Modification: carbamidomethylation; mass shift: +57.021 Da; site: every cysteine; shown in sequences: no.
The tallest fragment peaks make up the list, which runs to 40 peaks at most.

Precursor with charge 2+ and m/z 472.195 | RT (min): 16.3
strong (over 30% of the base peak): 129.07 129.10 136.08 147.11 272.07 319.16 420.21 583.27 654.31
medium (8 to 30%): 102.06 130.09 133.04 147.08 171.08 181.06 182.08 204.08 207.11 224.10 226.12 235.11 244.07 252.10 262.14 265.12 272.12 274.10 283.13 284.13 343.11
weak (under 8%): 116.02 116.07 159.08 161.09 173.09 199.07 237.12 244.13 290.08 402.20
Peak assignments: 102.06 -> a1; 129.10 -> y1-H2O; 130.09 -> y1-NH3; 133.04 -> immonium C(cam); 136.08 -> immonium Y; 147.11 -> y1; 159.08 -> TG internal; 207.11 -> AY-CO internal; 235.11 -> AY internal; 237.12 -> YT-CO internal; 244.13 -> y2-H2O; 262.14 -> y2; 265.12 -> YT internal; 272.07 -> b2-H2O; 274.10 -> TGD internal; 290.08 -> b2; 319.16 -> y3; 343.11 -> b3-H2O; 402.20 -> y4-H2O; 420.21 -> y4; 583.27 -> y5; 654.31 -> y6
Candidates:
#1 ECAYTGDK, firm
Mods: only the fixed ones
Formula: C38H58N10O16S
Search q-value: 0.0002
Protein: Protein quiver (Bm2228, A0A4E9F650)
Residues: 94-101
Observed mass: 942.375 Da
Stretches of unproven order: E1-C2

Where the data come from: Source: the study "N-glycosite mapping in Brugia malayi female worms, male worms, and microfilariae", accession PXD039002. The sample material stems from Brugia malayi. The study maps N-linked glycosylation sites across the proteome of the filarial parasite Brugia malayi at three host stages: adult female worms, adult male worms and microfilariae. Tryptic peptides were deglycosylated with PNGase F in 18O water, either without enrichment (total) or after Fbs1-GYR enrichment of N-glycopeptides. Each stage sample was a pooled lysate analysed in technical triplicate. The sample: material: whole worms; time: adult male; treatment: PNGase F deglycosylation in 18O water; extract: total tryptic peptides (no enrichment). Proteins were subjected to digestion with trypsin. These spectra were measured on Q Exactive.